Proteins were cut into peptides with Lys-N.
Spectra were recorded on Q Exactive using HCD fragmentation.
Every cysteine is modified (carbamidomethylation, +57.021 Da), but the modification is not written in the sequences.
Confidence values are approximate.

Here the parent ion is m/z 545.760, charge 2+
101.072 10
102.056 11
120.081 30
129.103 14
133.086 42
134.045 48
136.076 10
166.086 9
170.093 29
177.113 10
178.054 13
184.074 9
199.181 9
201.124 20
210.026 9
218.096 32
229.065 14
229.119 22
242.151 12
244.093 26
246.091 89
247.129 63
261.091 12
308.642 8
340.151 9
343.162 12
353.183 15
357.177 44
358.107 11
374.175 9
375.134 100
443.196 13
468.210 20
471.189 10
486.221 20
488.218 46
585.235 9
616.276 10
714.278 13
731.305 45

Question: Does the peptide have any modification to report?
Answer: No, there is none to report.

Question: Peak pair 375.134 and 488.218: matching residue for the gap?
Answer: Here the gap is 113.084, a match for leucine or isoleucine (L/I) with its residue mass of 113.084.

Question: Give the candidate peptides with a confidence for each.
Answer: NMELQDLLD
Posterior probability: 0.99
Could also be: none in contention

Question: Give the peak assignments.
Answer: imm(Q) 101.07, imm(E) 102.06, y1 134.05, a2 218.10, b2-NH3 229.07, y2-H2O 229.12, internal LQ 242.15, internal QD 244.09, b2 246.09, y2 247.13, internal ME 261.09, internal LQD 357.18, b3-NH3 358.11, internal MEL 374.18, b3 375.13, b4-NH3 471.19, internal ELQD 486.22, b4 488.22, b5 616.28, b6-NH3 714.28, b6 731.31

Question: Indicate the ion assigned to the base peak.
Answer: Assignment for m/z 375.134: b3, i.e. the first 3 residues (NME), charge 1+.

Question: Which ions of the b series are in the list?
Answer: b2, b3, b4, b5 and b6.

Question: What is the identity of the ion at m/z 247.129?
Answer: The ion at m/z 247.129 is y2, corresponding to the last 2 residues (LD), charge 1+.